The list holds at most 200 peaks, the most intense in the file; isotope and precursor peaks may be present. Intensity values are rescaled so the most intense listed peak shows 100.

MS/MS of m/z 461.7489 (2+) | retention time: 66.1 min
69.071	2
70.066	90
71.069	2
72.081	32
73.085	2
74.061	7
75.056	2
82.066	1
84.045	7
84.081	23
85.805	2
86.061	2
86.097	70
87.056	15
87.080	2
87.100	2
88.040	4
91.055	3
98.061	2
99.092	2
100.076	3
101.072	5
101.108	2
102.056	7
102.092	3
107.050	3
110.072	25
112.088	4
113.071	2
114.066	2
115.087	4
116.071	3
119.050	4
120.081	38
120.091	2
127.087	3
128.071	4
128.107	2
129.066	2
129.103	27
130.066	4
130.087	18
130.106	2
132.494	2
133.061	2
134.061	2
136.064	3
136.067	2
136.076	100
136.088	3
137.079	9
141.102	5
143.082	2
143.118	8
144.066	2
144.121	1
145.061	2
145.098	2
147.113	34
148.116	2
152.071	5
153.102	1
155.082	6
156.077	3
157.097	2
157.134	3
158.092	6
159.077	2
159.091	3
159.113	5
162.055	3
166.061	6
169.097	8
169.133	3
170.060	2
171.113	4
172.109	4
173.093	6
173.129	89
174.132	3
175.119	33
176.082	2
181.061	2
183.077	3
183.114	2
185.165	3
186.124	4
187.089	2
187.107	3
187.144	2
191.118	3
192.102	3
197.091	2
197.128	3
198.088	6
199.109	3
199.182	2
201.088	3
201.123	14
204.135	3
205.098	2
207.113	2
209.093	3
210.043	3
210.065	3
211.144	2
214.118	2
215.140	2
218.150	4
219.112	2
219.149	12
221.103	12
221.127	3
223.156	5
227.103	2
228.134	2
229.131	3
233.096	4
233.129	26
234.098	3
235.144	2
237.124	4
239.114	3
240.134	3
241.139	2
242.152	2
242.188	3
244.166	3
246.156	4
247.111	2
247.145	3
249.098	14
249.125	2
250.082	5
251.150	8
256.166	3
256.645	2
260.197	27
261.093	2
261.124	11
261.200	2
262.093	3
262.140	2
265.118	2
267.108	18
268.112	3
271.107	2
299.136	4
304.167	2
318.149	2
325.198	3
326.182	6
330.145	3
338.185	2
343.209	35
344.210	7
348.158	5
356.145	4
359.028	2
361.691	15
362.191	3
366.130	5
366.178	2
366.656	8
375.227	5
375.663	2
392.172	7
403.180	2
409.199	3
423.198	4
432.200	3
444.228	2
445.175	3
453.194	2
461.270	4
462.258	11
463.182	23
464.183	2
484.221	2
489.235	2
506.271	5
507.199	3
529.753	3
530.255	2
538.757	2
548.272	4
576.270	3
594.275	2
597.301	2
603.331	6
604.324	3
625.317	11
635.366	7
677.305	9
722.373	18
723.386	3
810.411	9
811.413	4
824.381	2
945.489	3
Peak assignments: 147.113 = y1+, 260.197 = y2+, 375.227 = y3+, 625.317 = y5+, 722.373 = y6+, 361.691 = y6++, 201.123 = b2+, 548.272 = b5+, 129.103 = y1-H2O+, 130.087 = y1-NH3+, 242.188 = y2-H2O+, 183.114 = b2-H2O+, 173.129 = a2+, 211.144 = int(LP), 233.129 = int(PY-CO), 261.124 = int(PY), 330.145 = int(PYS-H2O), 348.158 = int(PYS), 366.130 = int(YSD), 463.182 = int(PYSD), 576.270 = int(PYSDL), 70.066 = imm P, 84.081 = imm K-NH3, 86.097 = imm L/I, 88.040 = imm D, 101.108 = imm K, 136.076 = imm Y, 71.069 = imm P isotope, 87.100 = imm L/I isotope, 130.106 = y1-H2O+ isotope, 137.079 = imm Y isotope, 148.116 = y1+ isotope, 174.132 = a2+ isotope, 261.200 = y2+ isotope, 362.191 = y6++ isotope, 464.183 = int(PYSD) isotope
ID: SLPYSDLK, good
PTMs: none; Calculated mass: 921.4807 Da; Matched intensity: 47%; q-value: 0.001; Species: Caenorhabditis elegans; Residues the ladder does not order: S1-L2, Y4-S5

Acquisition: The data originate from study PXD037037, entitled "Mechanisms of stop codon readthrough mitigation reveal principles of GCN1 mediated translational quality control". The study's record names Caenorhabditis elegans and Homo sapiens. Proteolytic enzyme: trypsin. The fragmentation method was HCD, and the measurements were made on Q Exactive HF.